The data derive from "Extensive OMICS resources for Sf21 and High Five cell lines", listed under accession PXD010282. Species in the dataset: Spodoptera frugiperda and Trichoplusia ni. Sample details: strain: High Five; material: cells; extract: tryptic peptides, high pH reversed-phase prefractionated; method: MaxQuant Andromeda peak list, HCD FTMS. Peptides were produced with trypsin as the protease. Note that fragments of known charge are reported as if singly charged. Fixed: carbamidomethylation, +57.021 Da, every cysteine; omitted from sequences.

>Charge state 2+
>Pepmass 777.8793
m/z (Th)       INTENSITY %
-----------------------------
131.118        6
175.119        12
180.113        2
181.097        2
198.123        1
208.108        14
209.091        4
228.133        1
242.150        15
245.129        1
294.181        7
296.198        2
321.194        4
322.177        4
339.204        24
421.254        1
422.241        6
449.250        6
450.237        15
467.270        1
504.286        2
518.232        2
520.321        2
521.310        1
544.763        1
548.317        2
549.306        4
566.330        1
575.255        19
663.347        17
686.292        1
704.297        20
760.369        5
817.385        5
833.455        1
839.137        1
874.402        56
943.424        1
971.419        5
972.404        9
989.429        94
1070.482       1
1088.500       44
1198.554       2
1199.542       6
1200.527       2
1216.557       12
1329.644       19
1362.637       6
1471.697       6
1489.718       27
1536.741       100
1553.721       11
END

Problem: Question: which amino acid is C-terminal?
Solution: The residue is arginine (R).

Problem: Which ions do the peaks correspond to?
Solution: y1 = 175.119; y5 = 518.232; y6 = 575.255; y7 = 704.297; y8 = 817.385; y9 = 874.402; y10 = 989.429; y11 = 1088.500; y12 = 1216.557; y13 = 1329.644; b3 = 339.204; b5 = 566.330; y7-H2O = 686.292; y10-H2O = 971.419; y10-NH3 = 972.404; y11-H2O = 1070.482; y12-H2O = 1198.554; y12-NH3 = 1199.542; b2-H2O = 208.108; b2-NH3 = 209.091; b3-H2O = 321.194; b3-NH3 = 322.177; b4-H2O = 449.250; b4-NH3 = 450.237; b5-H2O = 548.317; b5-NH3 = 549.306; b6-H2O = 663.347; b8-H2O = 833.455; b14-H2O = 1362.637; a2 = 198.123; int. QV = 228.133; int. LQ = 242.150

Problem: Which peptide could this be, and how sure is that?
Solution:
* QPLQVN[+0.9840]GIEGGGNDR, very strong

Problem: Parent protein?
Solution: Disks large 1 tumor suppressor protein isoform X1 (LOC113497791, A0A7E5VYW9, Trichoplusia ni), residues 148 to 162.

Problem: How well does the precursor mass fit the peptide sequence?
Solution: The deviation from the calculated m/z of 777.8790 is +0.4 ppm.

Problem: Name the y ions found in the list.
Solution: y1, y5, y6, y7, y8, y9, y10, y11, y12 and y13.

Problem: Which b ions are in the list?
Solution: b3 and b5.